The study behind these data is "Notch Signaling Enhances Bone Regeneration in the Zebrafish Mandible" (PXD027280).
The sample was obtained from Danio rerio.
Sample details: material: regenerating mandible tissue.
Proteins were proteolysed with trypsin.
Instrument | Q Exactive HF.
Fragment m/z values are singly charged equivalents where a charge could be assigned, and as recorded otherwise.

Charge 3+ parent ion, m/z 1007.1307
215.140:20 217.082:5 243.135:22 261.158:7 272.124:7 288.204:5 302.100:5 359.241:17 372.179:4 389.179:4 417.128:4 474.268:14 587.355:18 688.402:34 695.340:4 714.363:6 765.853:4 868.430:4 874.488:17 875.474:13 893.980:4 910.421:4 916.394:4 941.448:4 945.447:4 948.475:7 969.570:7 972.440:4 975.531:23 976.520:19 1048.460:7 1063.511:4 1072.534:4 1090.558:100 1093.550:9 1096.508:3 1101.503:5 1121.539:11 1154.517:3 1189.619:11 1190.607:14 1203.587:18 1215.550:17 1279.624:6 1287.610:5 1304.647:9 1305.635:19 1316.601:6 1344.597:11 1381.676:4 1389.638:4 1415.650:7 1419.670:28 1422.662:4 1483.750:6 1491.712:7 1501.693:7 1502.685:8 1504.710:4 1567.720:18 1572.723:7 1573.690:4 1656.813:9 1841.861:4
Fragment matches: y2 (288.20), y3 (359.24), y4 (474.27), y5 (587.36), y6 (688.40), y7 (874.49), y8 (975.53), y9 (1090.56), y10 (1189.62), y11 (1304.65), y12 (1419.67), b2 (243.14), b3 (372.18), b10 (1215.55), a2 (215.14), int DT (217.08), int DAD (302.10), int DADD (417.13)
Putative IDs:
* LEEAC(+57.02)SLHQFQADADDVDTWTLDALR	99%
Modified residues: carbamidomethylation on C5
Theoretical neutral mass: 3018.3665 Da
Mass error: +1.2 ppm
Explained intensity: 52%
Backbone bonds with an ion: 14 of 25
Protein match: Spectrin beta chain (sptbn1, A0AB13A3L2)
Residues: 661-686
Organism: Danio rerio
Neutral mass: 3018.370 Da